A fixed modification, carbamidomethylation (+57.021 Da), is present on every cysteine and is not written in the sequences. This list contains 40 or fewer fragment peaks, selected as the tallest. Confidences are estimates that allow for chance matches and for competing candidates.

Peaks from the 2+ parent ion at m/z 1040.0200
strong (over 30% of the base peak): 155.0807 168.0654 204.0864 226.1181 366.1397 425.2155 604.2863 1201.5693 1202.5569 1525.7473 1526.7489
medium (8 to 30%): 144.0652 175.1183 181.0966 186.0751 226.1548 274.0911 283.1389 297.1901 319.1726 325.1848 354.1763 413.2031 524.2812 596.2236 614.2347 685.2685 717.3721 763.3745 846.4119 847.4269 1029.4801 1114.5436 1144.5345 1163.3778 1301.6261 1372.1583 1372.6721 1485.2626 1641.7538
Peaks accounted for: 1526.7489 -> y16+ iso1, 604.2863 -> y6+, 1525.7473 -> y16+, 1201.5693 -> y12+, 226.1181 -> internal-PGA, 1144.5345 -> y11+, 283.1389 -> internal-QPG, 717.3721 -> y7+, 175.1183 -> y1+, 763.3745 -> y16++, 354.1763 -> internal-QPGA, 319.1726 -> y3+, 846.4119 -> y8+, 1029.4801 -> y10-H2O+, 325.1848 -> internal-VQP
Putative peptide: [Acetyl]-VNAVQPGAVGPSNELPGMSGR (prob. 90%)
Calculated mass: 2078.0215 Da
Precursor error: +1.9 ppm
Bond coverage: 8 of 20
Taxon: Homo sapiens
Order not shown by the fragments: V1-Q5, P6-V9, P11-N13, P16-M18, S19-G20

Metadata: Source organism: Homo sapiens. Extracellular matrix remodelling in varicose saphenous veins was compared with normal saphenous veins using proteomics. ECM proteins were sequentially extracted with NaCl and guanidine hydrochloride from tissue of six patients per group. The sample: material: saphenous vein tissue; clinical group: normal saphenous vein; extract: 4 M guanidine hydrochloride extract. Peptide fragmentation: HCD.